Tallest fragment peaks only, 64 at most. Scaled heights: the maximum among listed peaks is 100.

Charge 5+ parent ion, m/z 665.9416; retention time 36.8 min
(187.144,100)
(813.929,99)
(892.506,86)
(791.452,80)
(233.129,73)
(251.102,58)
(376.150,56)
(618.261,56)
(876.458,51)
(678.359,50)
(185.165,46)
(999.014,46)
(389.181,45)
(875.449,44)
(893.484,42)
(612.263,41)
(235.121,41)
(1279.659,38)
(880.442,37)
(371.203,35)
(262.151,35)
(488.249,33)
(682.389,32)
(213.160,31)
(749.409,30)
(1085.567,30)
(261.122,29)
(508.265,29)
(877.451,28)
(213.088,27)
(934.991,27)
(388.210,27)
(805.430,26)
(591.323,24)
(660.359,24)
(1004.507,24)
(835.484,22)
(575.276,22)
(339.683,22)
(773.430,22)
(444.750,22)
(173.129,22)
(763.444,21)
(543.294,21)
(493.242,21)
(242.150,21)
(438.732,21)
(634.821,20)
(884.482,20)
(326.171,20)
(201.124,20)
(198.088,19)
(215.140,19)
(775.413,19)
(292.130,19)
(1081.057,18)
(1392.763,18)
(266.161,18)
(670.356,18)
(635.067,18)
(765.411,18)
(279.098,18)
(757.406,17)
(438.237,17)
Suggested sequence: KHSLPDLPYDYGALEPHISAQIMQLHHSK
Posterior probability: 99%
Mods: none
Elemental formula: C150H229N41O43S
Calculated mass: 3324.6714 Da
Cleavages seen: 14 of 28
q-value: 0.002
Precursor neutral mass: 3324.672 Da
Fragment ions:
371.203  y3 +HSK
508.265  y4 +H
749.409  y6 +QL
880.442  y7 +M
1279.659  y11
1392.763  y12 +I
765.411  y13++ +H
813.929  y14++ +P
934.991  y16++ +LE
999.014  y18++ +GA
266.161  b2 +KH
678.359  b6
339.683  b6++
791.452  b7 +L
444.750  b8++ +P
805.430  y14-NH3++
660.359  b6-H2O
773.430  b7-H2O
575.276  b10-NH3++
763.444  a7
242.150  internal GAL
292.130  internal YGA
326.171  internal LPD
376.150  internal PYD
388.210  internal LHH

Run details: The specimen is from Mustela nigripes. Semen from wild and captive black-footed ferrets kept on different diets (wild prairie dog diet, control horsemeat diet, vitamin E supplemented diet, carcass diet) was profiled by proteomics and transcriptomics to explore links between diet, captivity and fertility. For proteomics, semen from animals of the same diet group was pooled because protein amounts were small. The sample: material: semen (pooled by diet group); method: C18 nanoLC 60 min, Orbitrap Exploris 480, data-dependent acquisition. Enzyme used for proteolysis: trypsin.